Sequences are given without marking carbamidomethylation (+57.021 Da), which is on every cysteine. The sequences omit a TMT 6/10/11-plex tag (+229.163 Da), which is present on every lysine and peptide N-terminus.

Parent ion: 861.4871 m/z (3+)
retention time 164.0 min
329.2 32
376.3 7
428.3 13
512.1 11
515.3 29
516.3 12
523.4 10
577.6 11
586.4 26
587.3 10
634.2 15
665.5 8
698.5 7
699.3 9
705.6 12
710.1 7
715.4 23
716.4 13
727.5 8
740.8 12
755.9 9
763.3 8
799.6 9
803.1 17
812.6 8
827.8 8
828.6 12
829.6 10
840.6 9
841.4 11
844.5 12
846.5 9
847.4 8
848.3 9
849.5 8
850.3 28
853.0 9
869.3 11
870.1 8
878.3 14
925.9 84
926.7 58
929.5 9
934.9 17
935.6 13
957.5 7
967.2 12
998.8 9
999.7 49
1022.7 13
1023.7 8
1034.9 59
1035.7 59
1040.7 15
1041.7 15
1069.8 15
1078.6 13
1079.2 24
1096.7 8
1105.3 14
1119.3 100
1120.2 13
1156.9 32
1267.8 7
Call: DVALVLTVLLEEETLEASVGPR
Chance of being right: 99%
Other candidates: none close
Modifications: only the fixed ones; Molecular formula: C112[13C]4H197N26[15N]O38; Monoisotopic mass: 2581.4417 Da; Precursor error: -0.9 ppm; Bond coverage: 9 of 21; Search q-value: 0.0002
Annotation: {"y3": 329.2, "y4": 428.3, "y5 or b3": 515.3, "y6": 586.4, "y6+i": 587.3, "y7": 715.4, "y7+i": 716.4, "b5": 727.5, "a6 or y15-18(2+)": 812.6, "b13(2+)": 827.8, "y8": 828.6, "b6": 840.6, "b14-18(2+)": 869.3, "b14(2+)": 878.3, "b15-18(2+)": 925.9, "y9": 929.5, "b15(2+)": 934.9, "b8-18": 1022.7, "b8-18+i": 1023.7, "y19(2+) or b17(2+)": 1034.9, "b8": 1040.7, "b18(2+)": 1078.6}

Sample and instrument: organism=Homo sapiens. Digestion: trypsin. The spectra come from Orbitrap Fusion Lumos, and fragmentation was by CID. The fragment scans are low resolution (about ±0.5 m/z).